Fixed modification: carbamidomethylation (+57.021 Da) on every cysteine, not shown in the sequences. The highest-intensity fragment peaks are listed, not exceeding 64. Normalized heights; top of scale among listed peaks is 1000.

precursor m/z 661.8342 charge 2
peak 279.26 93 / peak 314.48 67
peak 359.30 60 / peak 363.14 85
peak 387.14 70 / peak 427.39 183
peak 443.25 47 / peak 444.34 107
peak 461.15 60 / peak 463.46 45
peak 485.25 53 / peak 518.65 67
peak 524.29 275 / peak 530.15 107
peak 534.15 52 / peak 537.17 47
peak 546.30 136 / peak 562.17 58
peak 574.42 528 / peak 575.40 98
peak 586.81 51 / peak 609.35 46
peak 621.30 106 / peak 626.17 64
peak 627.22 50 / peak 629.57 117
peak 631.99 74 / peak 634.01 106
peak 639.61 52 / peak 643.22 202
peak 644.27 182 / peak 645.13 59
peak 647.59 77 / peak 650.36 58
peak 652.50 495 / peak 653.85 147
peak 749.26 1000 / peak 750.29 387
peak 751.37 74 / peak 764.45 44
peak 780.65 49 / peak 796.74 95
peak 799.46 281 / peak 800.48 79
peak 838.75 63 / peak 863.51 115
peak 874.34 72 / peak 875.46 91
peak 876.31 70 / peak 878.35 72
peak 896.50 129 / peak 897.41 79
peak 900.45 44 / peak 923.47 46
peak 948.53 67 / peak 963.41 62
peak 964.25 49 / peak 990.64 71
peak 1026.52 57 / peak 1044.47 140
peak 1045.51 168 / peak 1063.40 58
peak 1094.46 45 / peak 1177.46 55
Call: IAELFPGATGSPY - firm, 99%
Calculated monoisotopic mass: 1321.6554 Da | Precursor mass error: -1.2 ppm | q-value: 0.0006 | Protein match: Protein TIC 40, chloroplastic (KP509_35G014600, A0A8T2QFD5) | Precursor neutral mass: 1321.654 Da | Order not fixed by the main ion series: I1-L4, G7-A8, G10-S11, P12-Y13
Labelled peaks:
  279.26 y(2)
  427.39 b(4)
  524.29 y(5)
  546.30 a(5)
  574.42 b(5)
  575.40 b(5) 13C
  652.50 y(7)
  749.26 y(8)
  750.29 y(8) 13C
  799.46 b(8)
  800.48 b(8) 13C
  896.50 y(9)
  897.41 y(9) 13C
  900.45 b(9)
  1026.52 b(11)-H2O
  1044.47 b(11)

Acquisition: The origin of the sample is Ceratopteris richardii. Native protein complexes of fern (Ceratopteris richardii) frond extract were separated by size exclusion chromatography to profile co-fractionating proteins. Runs are consecutive fractions of a single separation, with no treatment comparison. Protease: trypsin. The experiment used Orbitrap Fusion as its mass spectrometer. MS2 resolution: low (0.5 m/z tolerance).